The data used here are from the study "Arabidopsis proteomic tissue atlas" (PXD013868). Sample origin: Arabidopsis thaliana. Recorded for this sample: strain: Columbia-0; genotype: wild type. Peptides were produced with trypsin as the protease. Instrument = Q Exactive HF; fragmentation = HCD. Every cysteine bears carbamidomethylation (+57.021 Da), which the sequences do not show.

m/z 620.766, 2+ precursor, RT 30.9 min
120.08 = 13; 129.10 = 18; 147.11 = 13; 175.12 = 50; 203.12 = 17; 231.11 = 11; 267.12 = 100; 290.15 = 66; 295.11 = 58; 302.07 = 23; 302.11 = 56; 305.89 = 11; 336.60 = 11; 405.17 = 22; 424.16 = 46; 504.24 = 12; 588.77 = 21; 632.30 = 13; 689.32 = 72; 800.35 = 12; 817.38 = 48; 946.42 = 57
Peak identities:
- y1, 175.12
- y2, 290.15
- y3, 405.17
- y4, 504.24
- y5, 632.30
- y6, 689.32
- y7, 817.38
- y8, 946.42
- b2, 295.11
- b3, 424.16
- y7-NH3, 800.35
- b2-CH4SO, 231.11
- a2, 267.12
- precursor-CH4SO^2+, 588.77
- Imm-F, 120.08
Peptide call: M[+15.9949]FEQGQVDDR
Estimated confidence: high, 99%
Molecular formula: C50H77N15O20S
Explained intensity: 80%
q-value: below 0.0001
Measured neutral mass: 1239.517 Da